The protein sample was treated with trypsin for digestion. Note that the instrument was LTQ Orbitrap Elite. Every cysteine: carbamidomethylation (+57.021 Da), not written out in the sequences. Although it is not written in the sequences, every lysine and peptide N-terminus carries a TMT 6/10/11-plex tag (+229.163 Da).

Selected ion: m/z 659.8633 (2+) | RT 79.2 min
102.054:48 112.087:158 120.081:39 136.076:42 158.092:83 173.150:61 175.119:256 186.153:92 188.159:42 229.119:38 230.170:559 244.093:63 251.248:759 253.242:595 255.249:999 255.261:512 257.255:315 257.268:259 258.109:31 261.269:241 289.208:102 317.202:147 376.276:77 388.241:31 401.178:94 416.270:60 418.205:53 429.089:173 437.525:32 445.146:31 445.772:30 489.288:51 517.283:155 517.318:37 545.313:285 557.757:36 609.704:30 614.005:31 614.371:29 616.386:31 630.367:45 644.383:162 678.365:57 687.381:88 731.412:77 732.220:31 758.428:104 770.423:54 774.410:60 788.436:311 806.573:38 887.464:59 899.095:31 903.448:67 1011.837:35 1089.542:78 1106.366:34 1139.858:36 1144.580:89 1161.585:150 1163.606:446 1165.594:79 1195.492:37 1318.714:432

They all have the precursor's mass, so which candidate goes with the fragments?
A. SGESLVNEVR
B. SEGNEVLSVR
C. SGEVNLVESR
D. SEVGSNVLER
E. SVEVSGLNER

Choice E (SVEVSGLNER). How many b and y ions does each candidate match? 3 for A, 2 for B, 2 for C, 5 for D and 10 for E.

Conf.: 0.99
Identified fragments: 102.054 is Imm-E; 112.087 is Imm-R-NH3; 158.092 is y1-NH3+; 175.119 is y1+; 230.170 is tag ion; 289.208 is a1+; 317.202 is b1+; 401.178 is y3-NH3+; 416.270 is b2+; 418.205 is y3+; 517.318 is a3+; 545.313 is b3+; 616.386 is a4+; 644.383 is b4+; 731.412 is b5+; 770.423 is b6-H2O+; 774.410 is y7+; 788.436 is b6+; 903.448 is y8+; 1318.714 is prec+